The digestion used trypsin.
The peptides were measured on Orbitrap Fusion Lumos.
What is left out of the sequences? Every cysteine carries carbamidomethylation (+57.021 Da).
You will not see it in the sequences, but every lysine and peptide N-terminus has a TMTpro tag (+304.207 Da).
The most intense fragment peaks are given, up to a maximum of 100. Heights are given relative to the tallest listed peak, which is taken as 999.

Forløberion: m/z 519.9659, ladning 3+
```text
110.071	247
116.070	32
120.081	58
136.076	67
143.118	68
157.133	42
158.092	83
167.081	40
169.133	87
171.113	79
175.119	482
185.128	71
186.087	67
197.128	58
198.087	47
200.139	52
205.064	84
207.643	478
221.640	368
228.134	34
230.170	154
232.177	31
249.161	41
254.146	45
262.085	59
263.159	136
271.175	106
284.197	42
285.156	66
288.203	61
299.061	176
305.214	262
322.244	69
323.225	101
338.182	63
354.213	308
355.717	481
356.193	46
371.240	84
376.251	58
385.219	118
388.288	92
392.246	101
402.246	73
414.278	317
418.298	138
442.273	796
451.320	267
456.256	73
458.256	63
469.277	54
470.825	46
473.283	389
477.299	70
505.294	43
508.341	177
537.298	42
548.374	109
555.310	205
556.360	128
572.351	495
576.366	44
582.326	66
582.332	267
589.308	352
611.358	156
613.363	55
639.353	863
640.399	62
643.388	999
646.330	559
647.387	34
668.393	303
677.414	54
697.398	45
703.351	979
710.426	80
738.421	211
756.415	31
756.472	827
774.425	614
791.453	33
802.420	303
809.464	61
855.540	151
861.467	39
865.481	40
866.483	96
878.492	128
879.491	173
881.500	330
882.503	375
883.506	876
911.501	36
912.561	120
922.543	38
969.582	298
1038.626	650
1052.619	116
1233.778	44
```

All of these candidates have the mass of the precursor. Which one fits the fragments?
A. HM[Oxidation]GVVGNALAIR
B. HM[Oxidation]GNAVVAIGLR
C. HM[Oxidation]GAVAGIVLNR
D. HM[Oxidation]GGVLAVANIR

D. How many b and y ions match? 8 for A, 8 for B, 8 for C and 17 for D.

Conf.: very strong, 99%
Interpreted peaks:
m/z 175.119: y1
m/z 288.203: y2
m/z 402.246: y3
m/z 473.283: y4
m/z 572.351: y5
m/z 643.388: y6
m/z 756.472: y7
m/z 855.540: y8
m/z 912.561: y9
m/z 969.582: y10
m/z 442.273: b1
m/z 221.640: b1(2+)
m/z 589.308: b2
m/z 646.330: b3
m/z 703.351: b4
m/z 802.420: b5
m/z 458.256: b6(2+)
m/z 158.092: y1-17
m/z 271.175: y2-17
m/z 385.219: y3-17
m/z 456.256: y4-17
m/z 1052.619: y11-64
m/z 582.332: b3-64
m/z 639.353: b4-64
m/z 738.421: b5-64
m/z 922.543: b7-64
m/z 414.278: a1
m/z 774.425: a5
m/z 143.118: AV-28 internal
m/z 157.133: LA-28 internal
m/z 171.113: AV internal
m/z 185.128: LA internal
m/z 186.087: AN internal
m/z 200.139: NI-28 internal
m/z 205.064: M[Oxidation]G internal
m/z 228.134: NI internal
m/z 262.085: M[Oxidation]GG internal
m/z 284.197: VLA internal
m/z 285.156: VAN internal
m/z 356.193: AVAN internal
m/z 110.071: Imm-H
m/z 305.214: tag ion